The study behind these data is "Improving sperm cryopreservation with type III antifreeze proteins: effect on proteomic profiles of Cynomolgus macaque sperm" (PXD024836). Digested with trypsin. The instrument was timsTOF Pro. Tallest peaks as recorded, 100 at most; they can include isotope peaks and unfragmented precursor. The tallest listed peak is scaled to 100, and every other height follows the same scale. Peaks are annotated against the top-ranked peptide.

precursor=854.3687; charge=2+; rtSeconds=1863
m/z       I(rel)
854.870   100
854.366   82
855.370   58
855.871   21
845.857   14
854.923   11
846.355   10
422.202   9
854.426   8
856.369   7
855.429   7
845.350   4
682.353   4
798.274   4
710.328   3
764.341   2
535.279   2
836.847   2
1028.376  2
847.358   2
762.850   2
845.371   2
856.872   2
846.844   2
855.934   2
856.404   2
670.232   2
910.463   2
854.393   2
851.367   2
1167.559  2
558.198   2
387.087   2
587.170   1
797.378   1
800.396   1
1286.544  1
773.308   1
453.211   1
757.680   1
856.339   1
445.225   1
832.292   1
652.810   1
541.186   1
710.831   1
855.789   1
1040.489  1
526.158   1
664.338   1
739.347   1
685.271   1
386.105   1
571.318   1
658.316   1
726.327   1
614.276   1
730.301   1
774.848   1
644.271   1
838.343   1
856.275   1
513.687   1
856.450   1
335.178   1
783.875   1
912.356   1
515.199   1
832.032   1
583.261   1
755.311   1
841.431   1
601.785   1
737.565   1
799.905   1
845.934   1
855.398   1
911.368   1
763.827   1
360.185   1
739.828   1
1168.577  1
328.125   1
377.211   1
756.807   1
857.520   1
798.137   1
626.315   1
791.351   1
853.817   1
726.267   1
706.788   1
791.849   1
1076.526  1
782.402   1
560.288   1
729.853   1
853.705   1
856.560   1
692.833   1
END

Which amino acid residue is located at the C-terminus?
K = lysine.

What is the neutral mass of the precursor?
The neutral mass is 1706.723 Da, from (m/z − 1.00728) × 2.

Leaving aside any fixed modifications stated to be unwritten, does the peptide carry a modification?
Yes, the following: carbamidomethylation on C1.

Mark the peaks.
335.18 y3 +GMK | 422.20 y4 +S | 535.28 y5 +I | 682.35 y6 +F | 797.38 y7 +D | 910.46 y8 +L | 1167.56 y10 +QE | 652.81 y11^2+ +H | 710.33 y12^2+ +D | 541.19 b4 | 798.27 b6 +QE | 911.37 b7 +L | 513.69 b8^2+ +D | 1286.54 b10 +FI | 664.34 y6-H2O | 386.11 b3-H2O | 387.09 b3-NH3 | 706.79 b12-H2O^2+ | 845.37 precursor-H2O^2+ | 845.86 precursor-NH3^2+ | 854.37 precursor^2+ | 710.83 y12^2+ M+1 | 846.36 precursor-NH3^2+ M+1 | 854.87 precursor^2+ M+1 | 855.37 precursor^2+ M+2

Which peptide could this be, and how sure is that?
C[Carbamidomethyl]QDHQELDFISGMK, probability 99%

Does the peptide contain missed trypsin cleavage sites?
None present.

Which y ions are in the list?
y3, y4, y5, y6, y7, y8, y10, y11 and y12.

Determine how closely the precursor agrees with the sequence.
Calc. m/z 854.3769, error -9.6 ppm.

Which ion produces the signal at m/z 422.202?
m/z 422.202 is y4: the last 4 residues (SGMK), charge 1+.